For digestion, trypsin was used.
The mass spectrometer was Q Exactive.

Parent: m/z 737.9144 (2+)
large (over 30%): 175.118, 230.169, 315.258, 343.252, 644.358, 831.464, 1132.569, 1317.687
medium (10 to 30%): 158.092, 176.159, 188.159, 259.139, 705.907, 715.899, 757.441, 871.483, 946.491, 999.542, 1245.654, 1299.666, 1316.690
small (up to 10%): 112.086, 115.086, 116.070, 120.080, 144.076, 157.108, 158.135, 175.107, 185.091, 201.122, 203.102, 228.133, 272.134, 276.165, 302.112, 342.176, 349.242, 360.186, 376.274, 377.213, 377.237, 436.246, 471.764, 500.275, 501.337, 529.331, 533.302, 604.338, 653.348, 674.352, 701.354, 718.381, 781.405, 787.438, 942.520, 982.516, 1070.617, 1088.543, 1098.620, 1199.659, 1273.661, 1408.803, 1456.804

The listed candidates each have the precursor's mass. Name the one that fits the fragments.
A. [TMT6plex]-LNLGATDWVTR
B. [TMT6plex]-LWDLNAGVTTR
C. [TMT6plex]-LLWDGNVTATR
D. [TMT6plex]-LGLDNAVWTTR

[TMT6plex]-LWDLNAGVTTR, choice B. For the b and y ions, the match counts are 5 for A, 17 for B, 7 for C and 7 for D.

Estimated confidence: 99%
Matched peaks: 230.169 is intact tag | 831.464 is y8 | 644.358 is b3 | 343.252 is b1 | 175.118 is y1 | 1132.569 is y10 | 315.258 is a1 | 999.542 is b7 | 871.483 is b5 | 946.491 is y9 | 158.092 is y1-NH3 | 757.441 is b4 | 259.139 is y2-NH3 | 360.186 is y3-NH3 | 529.331 is b2 | 942.520 is b6 | 718.381 is y7 | 112.086 is Imm-R-NH3 | 604.338 is y6 | 276.165 is y2 | 203.102 is internal-TT | 533.302 is y5 | 342.176 is internal-NAGV | 377.213 is y3 | 501.337 is a2 | 701.354 is y7-NH3 | 228.133 is internal-LN | 175.107 is internal-TT-CO | 185.091 is internal-TT-H2O | 302.112 is internal-WD | 982.516 is b7-NH3 | 1199.659 is b9 | 157.108 is y1-H2O | 201.122 is internal-VT